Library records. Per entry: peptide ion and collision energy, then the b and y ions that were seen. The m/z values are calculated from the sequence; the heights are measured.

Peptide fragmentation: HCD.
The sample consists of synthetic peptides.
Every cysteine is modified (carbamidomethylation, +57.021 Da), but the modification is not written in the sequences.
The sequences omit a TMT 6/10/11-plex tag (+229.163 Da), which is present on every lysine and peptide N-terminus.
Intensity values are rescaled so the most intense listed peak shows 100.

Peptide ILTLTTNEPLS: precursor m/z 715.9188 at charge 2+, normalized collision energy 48
219.134; 14 "y2"
316.187; 16 "y3"
343.254; 79 "b1"
456.338; 71 "b2"
557.386; 100 "b3"
670.470; 37 "b4"
771.518; 17 "b5"
872.565; 4 "b6"
986.608; 4 "b7"
1115.651; 1 "b8"

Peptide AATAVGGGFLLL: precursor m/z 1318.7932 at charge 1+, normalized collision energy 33
245.186; 1 "y2"
301.207; 19 "b1"
372.244; 27 "b2"
473.292; 43 "b3"
544.329; 100 "b4"
643.398; 85 "b5"
700.419; 30 "b6"
757.441; 22 "b7"
775.471; 1 "y8"
814.462; 36 "b8"
961.530; 55 "b9"
1074.615; 50 "b10"
1187.699; 26 "b11"

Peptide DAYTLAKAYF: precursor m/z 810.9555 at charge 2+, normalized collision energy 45
166.086; 1 "y1"
345.197; 100 "b1"
416.234; 51 "b2"
579.298; 39 "b3"
611.366; 11 "b7 2+"
646.884; 2 "b8 2+"
680.345; 42 "b4"
757.445; 5 "y4"
793.429; 19 "b5"
828.482; 4 "y5"
864.466; 13 "b6"
941.566; 2 "y6"
1042.613; 1 "y7"

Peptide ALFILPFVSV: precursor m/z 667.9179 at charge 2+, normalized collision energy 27
118.086; 1 "y1"
205.118; 19 "y2"
304.187; 5 "y3"
414.291; 1 "b2"
548.308; 17 "y5"
561.360; 5 "b3"
661.392; 2 "y6"
674.444; 27 "b4"
787.528; 100 "b5"
1031.649; 22 "b7"
1130.718; 7 "b8"

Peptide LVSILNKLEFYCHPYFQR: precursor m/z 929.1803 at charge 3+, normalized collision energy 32
175.119; 58 "y1"
303.178; 9 "y2"
343.254; 100 "b1"
442.323; 48 "b2"
450.246; 10 "y3"
529.355; 23 "b3"
613.309; 7 "y4"
613.915; 45 "b7 2+"
642.439; 14 "b4"
670.458; 48 "b8 2+"
710.362; 77 "y5"
734.979; 72 "b9 2+"
755.523; 19 "b5"
847.421; 28 "y6"
890.045; 30 "b11 2+"
958.988; 12 "y12 2+"
970.060; 33 "b12 2+"
1007.452; 33 "y7"
1016.009; 23 "y13 2+"
1038.589; 54 "b13 2+"
1072.551; 30 "y14 2+"
1168.647; 13 "b15 2+"
1170.515; 28 "y8"
1172.609; 49 "y16 2+"
1222.143; 59 "y17 2+"
1306.211; 26 "b17 2+"
1317.583; 39 "y9"
1446.626; 26 "y10"

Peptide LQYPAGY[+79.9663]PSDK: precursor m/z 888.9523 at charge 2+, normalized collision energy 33
343.254; 50 "b1"
376.276; 100 "y1"
471.313; 93 "b2"
491.303; 8 "y2"
572.268; 12 "y8 2+"
578.335; 3 "y3"
634.376; 96 "b3"
653.800; 2 "y9 2+"
675.387; 53 "y4"
731.429; 5 "b4"
802.466; 15 "b5"
859.488; 11 "b6"
918.417; 6 "y5"
975.439; 17 "y6"
1046.476; 9 "y7"
1102.517; 15 "b7"
1143.528; 58 "y8"
1306.592; 11 "y9"
1401.629; 20 "b10"

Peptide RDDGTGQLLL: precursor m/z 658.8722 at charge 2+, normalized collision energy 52
132.102; 22 "y1"
245.186; 15 "y2"
358.270; 4 "y3"
386.271; 61 "b1"
387.701; 26 "b5 2+"
416.212; 52 "b6 2+"
480.241; 46 "b7 2+"
501.298; 44 "b2"
616.325; 100 "b3"
673.347; 9 "b4"
831.416; 81 "b6"
931.473; 70 "y9"
959.474; 26 "b7"

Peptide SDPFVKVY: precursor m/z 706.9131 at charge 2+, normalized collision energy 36
182.081; 4 "y1"
317.202; 11 "b1"
432.229; 100 "b2"
529.282; 4 "b3"
566.842; 28 "b6 2+"
616.376; 13 "b7 2+"
638.407; 18 "y3"
676.350; 12 "b4"
737.476; 5 "y4"
775.419; 15 "b5"
884.544; 4 "y5"
981.597; 63 "y6"
1096.624; 5 "y7"

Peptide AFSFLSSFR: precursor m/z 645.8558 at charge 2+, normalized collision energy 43
175.119; 100 "y1"
301.207; 70 "b1"
322.187; 18 "y2"
409.219; 11 "y3"
448.276; 32 "b2"
496.251; 14 "y4"
535.308; 70 "b3"
609.336; 8 "y5"
682.376; 74 "b4"
756.404; 8 "y6"
795.460; 26 "b5"
843.436; 13 "y7"
882.492; 13 "b6"
969.524; 4 "b7"
990.504; 14 "y8"

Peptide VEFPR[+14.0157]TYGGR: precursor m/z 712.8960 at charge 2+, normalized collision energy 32
175.119; 96 "y1"
232.140; 9 "y2"
329.239; 49 "b1"
410.725; 19 "y7 2+"
452.225; 18 "y4"
458.281; 100 "b2"
484.259; 97 "y8 2+"
548.780; 16 "y9 2+"
553.273; 22 "y5"
597.329; 8 "b8 2+"
605.350; 36 "b3"
625.840; 10 "b9 2+"
820.442; 17 "y7"
967.511; 21 "y8"
1096.553; 11 "y9"
1250.673; 24 "b9"

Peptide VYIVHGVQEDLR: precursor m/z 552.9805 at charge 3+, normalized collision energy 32
175.119; 12 "y1"
288.203; 100 "y2"
329.239; 5 "b1"
403.230; 3 "y3"
421.260; 30 "b5 2+"
449.771; 47 "b6 2+"
477.244; 33 "y8 2+"
492.302; 22 "b2"
499.305; 13 "b7 2+"
526.778; 3 "y9 2+"
532.273; 7 "y4"
563.335; 12 "b8 2+"
605.386; 55 "b3"
627.856; 7 "b9 2+"
660.331; 23 "y5"
664.852; 2 "y11 2+"
685.369; 67 "b10 2+"
704.454; 83 "b4"
741.911; 2 "b11 2+"
759.400; 15 "y6"
816.421; 77 "y7"
841.513; 5 "b5"
898.535; 2 "b6"
953.480; 17 "y8"
997.603; 2 "b7"
1052.548; 2 "y9"

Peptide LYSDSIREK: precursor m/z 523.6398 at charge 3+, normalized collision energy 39
253.163; 2 "y2 2+"
331.213; 3 "y3 2+"
343.254; 15 "b1"
376.276; 20 "y1"
387.755; 5 "y4 2+"
431.271; 100 "y5 2+"
488.785; 2 "y6 2+"
505.318; 26 "y2"
506.318; 13 "b2"
532.301; 4 "y7 2+"
532.801; 8 "b7 2+"
593.350; 6 "b3"
597.322; 3 "b8 2+"
613.833; 17 "y8 2+"
708.377; 65 "b4"
795.409; 17 "b5"
908.493; 3 "b6"
1063.594; 1 "y7"
1226.658; 1 "y8"

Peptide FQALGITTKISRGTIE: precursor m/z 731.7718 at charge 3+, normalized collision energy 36
148.060; 33 "y1"
261.145; 33 "y2"
377.239; 83 "b1"
505.297; 67 "b2"
576.334; 83 "b3"
617.372; 33 "y9 2+"
662.347; 33 "y6"
667.896; 33 "y10 2+"
689.418; 100 "b4"
709.942; 67 "b9 2+"
746.440; 83 "b5"
752.948; 50 "y12 2+"
766.484; 33 "b10 2+"
775.431; 17 "y7"
809.490; 33 "y13 2+"
810.000; 50 "b11 2+"
845.009; 33 "y14 2+"
859.524; 17 "b6"
909.038; 50 "y15 2+"

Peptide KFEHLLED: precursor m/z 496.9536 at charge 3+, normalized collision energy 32
134.045; 3 "y1"
263.087; 2 "y2"
432.273; 18 "b3 2+"
500.803; 100 "b4 2+"
557.345; 32 "b5 2+"
613.887; 6 "b6 2+"